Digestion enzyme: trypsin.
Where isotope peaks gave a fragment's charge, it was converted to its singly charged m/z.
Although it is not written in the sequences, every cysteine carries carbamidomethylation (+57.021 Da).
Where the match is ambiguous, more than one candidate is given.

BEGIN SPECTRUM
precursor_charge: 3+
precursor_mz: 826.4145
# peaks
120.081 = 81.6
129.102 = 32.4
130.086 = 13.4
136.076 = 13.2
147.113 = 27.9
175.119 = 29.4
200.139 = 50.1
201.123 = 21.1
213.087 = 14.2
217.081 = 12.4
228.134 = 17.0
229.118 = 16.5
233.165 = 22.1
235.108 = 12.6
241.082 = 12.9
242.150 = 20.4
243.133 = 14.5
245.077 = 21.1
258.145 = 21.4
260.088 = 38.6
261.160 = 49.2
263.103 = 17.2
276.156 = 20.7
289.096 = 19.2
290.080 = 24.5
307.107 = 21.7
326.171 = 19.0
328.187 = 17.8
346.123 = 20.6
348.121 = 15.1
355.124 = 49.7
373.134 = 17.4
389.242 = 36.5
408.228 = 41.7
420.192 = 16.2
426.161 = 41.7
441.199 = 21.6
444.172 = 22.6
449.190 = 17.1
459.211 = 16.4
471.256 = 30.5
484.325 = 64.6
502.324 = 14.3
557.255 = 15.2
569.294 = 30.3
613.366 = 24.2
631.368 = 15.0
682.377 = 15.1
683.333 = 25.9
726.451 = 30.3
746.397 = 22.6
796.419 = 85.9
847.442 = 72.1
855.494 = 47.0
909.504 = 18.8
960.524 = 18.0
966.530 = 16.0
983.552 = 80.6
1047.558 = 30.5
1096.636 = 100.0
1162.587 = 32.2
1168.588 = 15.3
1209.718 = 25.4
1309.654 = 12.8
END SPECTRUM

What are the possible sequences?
{"NIKDPDLISGDFDSITDEILEK": "99%"}

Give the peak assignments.
- imm F, 120.08
- y1-H2O, 129.10
- y1-NH3, 130.09
- y1, 147.11
- a2, 200.14
- b2, 228.13
- y2-H2O, 258.15
- internal-SGD, 260.09
- y2, 276.16
- internal-PDL, 326.17
- internal-TDE, 346.12
- y3, 389.24
- internal-DPDL, 441.20
- internal-ITDE, 459.21
- b4, 471.26
- y4, 502.32
- y5, 631.37
- b6, 683.33
- y6, 746.40
- b7, 796.42
- y7, 847.44
- b8, 909.50
- y8, 960.52
- y9, 1047.56
- y10, 1162.59
- b11, 1168.59
- y11, 1309.65

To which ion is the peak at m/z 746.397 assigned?
m/z 746.397, ion y6, the last 6 residues (DEILEK), charge 1+.

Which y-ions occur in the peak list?
y1, y2, y3, y4, y5, y6, y7, y8, y9, y10 and y11.